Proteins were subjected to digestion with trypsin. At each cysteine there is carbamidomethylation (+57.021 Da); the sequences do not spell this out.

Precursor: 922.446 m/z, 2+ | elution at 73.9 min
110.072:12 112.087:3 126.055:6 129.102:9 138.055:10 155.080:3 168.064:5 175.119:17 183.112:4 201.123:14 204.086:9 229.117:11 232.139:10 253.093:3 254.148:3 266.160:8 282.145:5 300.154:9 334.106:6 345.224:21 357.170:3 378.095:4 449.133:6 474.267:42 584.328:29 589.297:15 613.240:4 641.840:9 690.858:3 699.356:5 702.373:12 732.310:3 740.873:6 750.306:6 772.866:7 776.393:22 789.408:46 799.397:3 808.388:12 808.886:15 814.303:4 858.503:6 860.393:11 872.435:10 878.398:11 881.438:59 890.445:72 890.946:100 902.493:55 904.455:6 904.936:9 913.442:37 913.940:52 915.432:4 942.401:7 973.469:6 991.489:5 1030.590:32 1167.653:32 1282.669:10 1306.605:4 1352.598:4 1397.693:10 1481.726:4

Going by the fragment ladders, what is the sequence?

For the precursor at m/z 922.446 in charge state 2+, the neutral mass is 1842.877 Da.

Beginning at water plus a proton (19.018), read the y ions from the C-terminus:
y1 175.119: +156.101 = R
y2 232.139: +57.020 = G
y3 345.224: +113.085 = L/I
y4 474.267: +129.043 = E
y5 589.297: +115.030 = D
y6 702.373: +113.076 = L/I
y7 789.408: +87.035 = S
y8 902.493: +113.085 = L/I
y9 1030.590: +128.097 = K
y10 1167.653: +137.063 = H
y11 1282.669: +115.016 = D
y12 1397.693: +115.024 = D
MH+ - last y ion: 446.19 = residues not identified by this step

Starting from a proton (1.007), the b series reads from the N-terminus:
b2 229.117: +228.110 = a gap, perhaps D + L/I, or E + V, or M + P
b3 300.154: +71.037 = A
b? 814.303: +514.149 = residues not identified by this step
b? 942.401: +128.098 = K

The complement of y 1397.693 lies 147.05 from b 300.154: M(+15.99)

So far the sequence reads [gap 228.110]AM[+15.9949]DDHKLSLDELGR, with masses in place of the unread parts. L stands for leucine or isoleucine, which have the same mass.

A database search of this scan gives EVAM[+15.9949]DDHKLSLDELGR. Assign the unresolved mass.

228.110: EV, 228.111 by calculation
Its calculated mass is 1842.878 Da, and the precursor gives 1842.877.

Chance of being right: 99%
Peak annotations: 890.95 [p-CH4SO 2+ isotope] | 890.45 [p-CH4SO 2+] | 902.49 [y8] | 913.94 [p-NH3 2+] | 789.41 [y7] | 474.27 [y4] | 913.44 [p-H2O 2+] | 1030.59 [y9] | 1167.65 [y10] | 584.33 [y10 2+] | 776.39 [y14-CH4SO 2+] | 345.22 [y3] | 175.12 [y1] | 808.89 [y14 2+ isotope] | 589.30 [y5] | 201.12 [a2] | 110.07 [imm H] | 808.39 [y14 2+] | 702.37 [y6] | 229.12 [b2] | 878.40 [b8-CH4SO] | 1397.69 [y12] | 232.14 [y2] | 1282.67 [y11] | 641.84 [y11 2+] | 300.15 [b3] | 266.16 [internal HK] | 942.40 [b8] | 772.87 [y13 2+] | 334.11 [internal AM[+15.9949]D] | 449.13 [internal AM[+15.9949]DD] | 750.31 [b7-CH4SO] | 740.87 [y13-CH4SO 2+] | 282.15 [b3-H2O] | 699.36 [y12 2+] | 991.49 [b9-CH4SO] | 378.10 [internal M[+15.9949]DD] | 1352.60 [b12-H2O] | 814.30 [b7] | 799.40 [y14-H2O 2+] | 112.09 [imm R-NH3] | 253.09 [internal DH]